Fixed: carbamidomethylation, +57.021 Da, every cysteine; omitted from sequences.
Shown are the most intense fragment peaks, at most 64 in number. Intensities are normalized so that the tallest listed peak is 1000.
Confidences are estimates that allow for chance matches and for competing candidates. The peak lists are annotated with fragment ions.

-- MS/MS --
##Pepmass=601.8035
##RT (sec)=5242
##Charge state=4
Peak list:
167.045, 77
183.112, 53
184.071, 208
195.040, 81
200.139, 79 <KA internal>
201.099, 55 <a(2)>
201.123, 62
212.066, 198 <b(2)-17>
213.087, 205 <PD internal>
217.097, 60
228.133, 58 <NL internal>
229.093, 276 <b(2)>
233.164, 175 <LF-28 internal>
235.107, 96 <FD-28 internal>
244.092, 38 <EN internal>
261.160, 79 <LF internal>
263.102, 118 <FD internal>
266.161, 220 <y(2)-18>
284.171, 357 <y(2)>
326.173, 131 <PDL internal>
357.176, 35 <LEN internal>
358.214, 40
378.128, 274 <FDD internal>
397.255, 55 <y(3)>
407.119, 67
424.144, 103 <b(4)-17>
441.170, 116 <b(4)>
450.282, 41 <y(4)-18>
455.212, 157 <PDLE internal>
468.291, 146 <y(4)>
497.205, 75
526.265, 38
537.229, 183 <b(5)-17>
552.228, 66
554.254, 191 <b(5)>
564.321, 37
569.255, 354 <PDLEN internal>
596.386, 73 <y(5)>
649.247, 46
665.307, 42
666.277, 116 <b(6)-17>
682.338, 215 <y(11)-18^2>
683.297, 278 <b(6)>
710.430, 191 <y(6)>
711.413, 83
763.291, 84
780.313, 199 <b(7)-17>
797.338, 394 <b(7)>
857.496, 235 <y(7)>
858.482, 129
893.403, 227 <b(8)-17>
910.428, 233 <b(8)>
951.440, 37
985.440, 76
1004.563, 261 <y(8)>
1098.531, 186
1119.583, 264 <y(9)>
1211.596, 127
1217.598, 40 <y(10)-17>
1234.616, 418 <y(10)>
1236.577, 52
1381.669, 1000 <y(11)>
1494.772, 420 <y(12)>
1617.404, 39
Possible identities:
1. NNPDLENLLFDDFFNKAIHK (confidence 99%)
Precursor mass error: -0.4 ppm; Backbone bonds with an ion: 16 of 19; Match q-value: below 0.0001; Protein: 6-phosphogluconate dehydrogenase, decarboxylating (SMACR_02832, A0A8S9A005); Residues: 384-403; Species: Sordaria macrospora; Residues whose order the peaks leave open: P3-D4, H19-K20

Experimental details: Taxon: Sordaria macrospora. Recorded for this sample: strain: R19027 (wild type); genotype: wild type; genome: PRJNA391581; material: mycelium; time: 7 days; medium: BMM liquid medium; method: trypsin digestion, pH 8. Digestion of the proteins employed trypsin.